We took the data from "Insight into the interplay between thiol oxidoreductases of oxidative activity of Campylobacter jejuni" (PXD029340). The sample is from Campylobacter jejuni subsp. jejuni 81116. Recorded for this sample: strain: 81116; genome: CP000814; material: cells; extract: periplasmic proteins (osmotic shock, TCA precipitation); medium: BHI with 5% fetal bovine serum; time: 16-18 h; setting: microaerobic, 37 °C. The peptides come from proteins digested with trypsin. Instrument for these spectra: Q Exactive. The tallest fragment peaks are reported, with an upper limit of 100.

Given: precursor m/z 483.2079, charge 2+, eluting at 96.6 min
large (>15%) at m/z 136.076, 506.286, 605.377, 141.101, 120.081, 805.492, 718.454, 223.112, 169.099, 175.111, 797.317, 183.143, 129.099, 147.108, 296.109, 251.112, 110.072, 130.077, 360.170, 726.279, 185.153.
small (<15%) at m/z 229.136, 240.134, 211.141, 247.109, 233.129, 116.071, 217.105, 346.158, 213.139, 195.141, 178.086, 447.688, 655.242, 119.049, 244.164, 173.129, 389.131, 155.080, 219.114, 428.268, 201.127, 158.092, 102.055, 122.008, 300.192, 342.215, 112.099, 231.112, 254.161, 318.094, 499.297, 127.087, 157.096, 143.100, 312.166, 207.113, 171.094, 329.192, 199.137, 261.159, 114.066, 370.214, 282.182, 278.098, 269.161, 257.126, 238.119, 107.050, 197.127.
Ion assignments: 296.109 is y2 | 655.242 is y5 | 726.279 is y6 | 797.317 is y7 | 447.688 is y8 2+ | 169.099 is b2 | 240.134 is b3 | 278.098 is y2-H2O | 141.101 is a2
Best match: APAAC(mmts)PLC(mmts)K
Match confidence: almost certain, 99%
Not ruled out: n/a
Modified residues: methylthio (MMTS) blocking on C5 and methylthio (MMTS) blocking on C8
Molecular formula: C39H68N10O10S4
Calculated monoisotopic mass: 964.4003 Da
Bond coverage: 5 of 8
Precursor neutral mass: 964.401 Da
Order not fixed by the main ion series: C5-L7, C8-K9